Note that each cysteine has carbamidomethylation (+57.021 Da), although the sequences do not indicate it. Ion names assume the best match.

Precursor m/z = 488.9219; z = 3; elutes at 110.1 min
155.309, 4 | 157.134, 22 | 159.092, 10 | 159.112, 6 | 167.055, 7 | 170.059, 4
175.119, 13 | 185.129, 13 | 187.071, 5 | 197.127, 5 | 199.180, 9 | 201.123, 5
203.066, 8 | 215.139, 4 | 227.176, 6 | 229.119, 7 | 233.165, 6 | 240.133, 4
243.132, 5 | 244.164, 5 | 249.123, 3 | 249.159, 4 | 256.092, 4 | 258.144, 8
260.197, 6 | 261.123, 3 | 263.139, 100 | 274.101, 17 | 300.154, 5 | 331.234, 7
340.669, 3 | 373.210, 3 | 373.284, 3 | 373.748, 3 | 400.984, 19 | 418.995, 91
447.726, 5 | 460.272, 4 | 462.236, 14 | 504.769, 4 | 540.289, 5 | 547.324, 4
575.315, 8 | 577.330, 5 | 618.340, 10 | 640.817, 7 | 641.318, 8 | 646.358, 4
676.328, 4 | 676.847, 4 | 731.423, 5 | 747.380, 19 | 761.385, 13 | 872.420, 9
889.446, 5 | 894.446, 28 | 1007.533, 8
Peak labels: 157.134 (a2), 159.092 (imm(W)), 175.119 (y1), 185.129 (b2), 244.164 (a3), 256.092 (int(ASD-H2O)), 274.101 (int(ASD)), 300.154 (int(DAL)), 447.726 (y6 2+), 618.340 (y4), 640.817 (y10 2+), 641.318 (y10 2+ isotope), 676.328 (y11 2+), 747.380 (y5), 894.446 (y6), 1007.533 (y7)
Matches:
#1 LASDALFEEWKR (confidence 99%)
Mods: none
Chemical formula: C67H101N17O20
Monoisotopic mass: 1463.7409 Da
Precursor error: +2.0 ppm
Taxon: Aquifex aeolicus
Observed mass: 1463.744 Da
Order taken from the database: S3-A5, E9-K11

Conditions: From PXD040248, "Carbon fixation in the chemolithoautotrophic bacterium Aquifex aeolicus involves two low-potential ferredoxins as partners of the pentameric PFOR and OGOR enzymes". This sample is of Aquifex aeolicus origin. Protease: trypsin. Setup: Q Exactive, HCD.